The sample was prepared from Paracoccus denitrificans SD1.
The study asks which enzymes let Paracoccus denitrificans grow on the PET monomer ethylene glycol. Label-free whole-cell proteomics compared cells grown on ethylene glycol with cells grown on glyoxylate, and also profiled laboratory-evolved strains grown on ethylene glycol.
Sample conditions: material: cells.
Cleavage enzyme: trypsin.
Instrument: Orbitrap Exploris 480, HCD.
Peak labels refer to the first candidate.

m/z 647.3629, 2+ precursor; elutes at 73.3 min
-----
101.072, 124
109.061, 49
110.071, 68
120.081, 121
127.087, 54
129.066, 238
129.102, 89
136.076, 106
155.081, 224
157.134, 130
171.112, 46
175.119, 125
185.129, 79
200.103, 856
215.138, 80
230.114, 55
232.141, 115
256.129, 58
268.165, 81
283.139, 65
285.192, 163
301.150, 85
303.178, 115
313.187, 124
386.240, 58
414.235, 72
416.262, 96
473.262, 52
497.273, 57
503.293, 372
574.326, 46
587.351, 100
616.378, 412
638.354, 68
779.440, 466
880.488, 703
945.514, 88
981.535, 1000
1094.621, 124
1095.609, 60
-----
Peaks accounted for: 175.119 is y1 +R, 232.141 is y2 +G, 303.178 is y3 +A, 416.262 is y4 +L, 503.293 is y5 +S, 616.378 is y6 +L, 779.440 is y7 +Y, 880.488 is y8 +T, 981.535 is y9 +T, 1094.621 is y10 +L, 129.066 is b2 +GA, 200.103 is b3 +A, 313.187 is b4 +L, 414.235 is b5 +T, 574.326 is y11-18^2, 497.273 is b6-18, 101.072 is a2, 285.192 is a4, 386.240 is a5, 638.354 is parent-18^2, 157.134 is internal-AL-28, 185.129 is internal-AL, 215.138 is internal-LT, 136.076 is Imm-Y
Proposed peptides:
  GAALTTYLSLAGR (0.99)
PTMs: none
Elemental formula: C57H96N16O18
Error: +1.9 ppm
Source protein: Ribonuclease E (rne, A1B6A5)
Precursor neutral mass: 1292.711 Da